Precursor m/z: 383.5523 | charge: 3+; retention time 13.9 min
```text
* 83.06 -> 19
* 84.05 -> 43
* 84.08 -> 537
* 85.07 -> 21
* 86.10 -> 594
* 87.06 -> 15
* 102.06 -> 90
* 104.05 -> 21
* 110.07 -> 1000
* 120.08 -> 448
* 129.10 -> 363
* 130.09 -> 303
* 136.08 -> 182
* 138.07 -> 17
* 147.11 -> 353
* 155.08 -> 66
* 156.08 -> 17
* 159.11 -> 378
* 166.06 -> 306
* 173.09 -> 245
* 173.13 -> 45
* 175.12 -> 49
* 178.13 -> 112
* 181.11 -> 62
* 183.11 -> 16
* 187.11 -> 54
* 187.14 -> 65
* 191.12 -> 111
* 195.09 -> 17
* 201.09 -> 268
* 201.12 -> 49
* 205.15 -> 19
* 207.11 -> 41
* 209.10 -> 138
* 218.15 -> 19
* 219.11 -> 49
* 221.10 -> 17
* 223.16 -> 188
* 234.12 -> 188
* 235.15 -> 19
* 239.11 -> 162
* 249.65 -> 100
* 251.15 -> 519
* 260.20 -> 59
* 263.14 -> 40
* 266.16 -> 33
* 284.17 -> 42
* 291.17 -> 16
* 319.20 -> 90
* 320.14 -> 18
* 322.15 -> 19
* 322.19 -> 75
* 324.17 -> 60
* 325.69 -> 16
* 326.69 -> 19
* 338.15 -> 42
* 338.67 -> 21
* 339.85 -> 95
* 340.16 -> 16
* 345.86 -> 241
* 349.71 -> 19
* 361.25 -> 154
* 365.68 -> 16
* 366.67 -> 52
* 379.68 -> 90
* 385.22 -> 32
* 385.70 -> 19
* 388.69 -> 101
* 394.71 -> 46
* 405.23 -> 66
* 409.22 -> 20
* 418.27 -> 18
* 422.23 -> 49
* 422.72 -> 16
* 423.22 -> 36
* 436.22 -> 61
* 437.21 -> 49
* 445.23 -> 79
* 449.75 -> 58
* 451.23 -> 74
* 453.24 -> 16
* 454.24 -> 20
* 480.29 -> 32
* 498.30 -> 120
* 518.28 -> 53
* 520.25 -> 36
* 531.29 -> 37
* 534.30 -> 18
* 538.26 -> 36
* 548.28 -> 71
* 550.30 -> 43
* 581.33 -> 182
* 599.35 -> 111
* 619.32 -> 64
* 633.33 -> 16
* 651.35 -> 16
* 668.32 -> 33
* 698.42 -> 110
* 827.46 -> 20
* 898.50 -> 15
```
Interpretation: LHAEVTHTLK - confident
Chemical formula: C51H85N15O15
Theoretical neutral mass: 1147.6350 Da
Precursor mass error: +0.1 ppm
Backbone bonds with an ion: 9 of 9
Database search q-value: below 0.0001
Residues the ladder does not order: none
Assignments: 84.05 [imm. E-H2O], 84.08 [imm. K-NH3], 86.10 [imm. L/I], 102.06 [imm. E], 110.07 [imm. H], 129.10 [y1-H2O], 130.09 [y1-NH3], 147.11 [y1], 173.09 [AE-CO internal], 173.13 [VT-CO internal], 181.11 [HA-CO internal], 183.11 [VT-H2O internal], 201.09 [AE internal], 201.12 [VT internal], 209.10 [HA internal], 221.10 [TH-H2O internal], 223.16 [a2], 239.11 [TH internal], 249.65 [y4(2+)], 251.15 [b2], 260.20 [y2], 320.14 [HAE-H2O internal], 322.19 [b3], 338.15 [HAE internal], 345.86 [y9(3+)], 349.71 [y6(2+)], 361.25 [y3], 385.70 [b7-H2O(2+)], 394.71 [b7(2+)], 405.23 [y7-H2O(2+)], 436.22 [b8-H2O(2+)], 437.21 [HAEV internal], 445.23 [b8(2+)], 449.75 [y8(2+)], 451.23 [b4], 453.24 [THTL internal], 480.29 [y4-H2O], 498.30 [y4], 518.28 [y9(2+)], 550.30 [b5], 599.35 [y5], 633.33 [b6-H2O], 651.35 [b6], 698.42 [y6], 827.46 [y7], 898.50 [y8]

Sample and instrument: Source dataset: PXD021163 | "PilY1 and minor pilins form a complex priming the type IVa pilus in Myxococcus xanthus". In terms of species, the sample is from Myxococcus xanthus DK 1622. Sample conditions: strain: DK1622 derivative. Digestion was done with trypsin. The mass spectrometer used for acquisition was Q Exactive.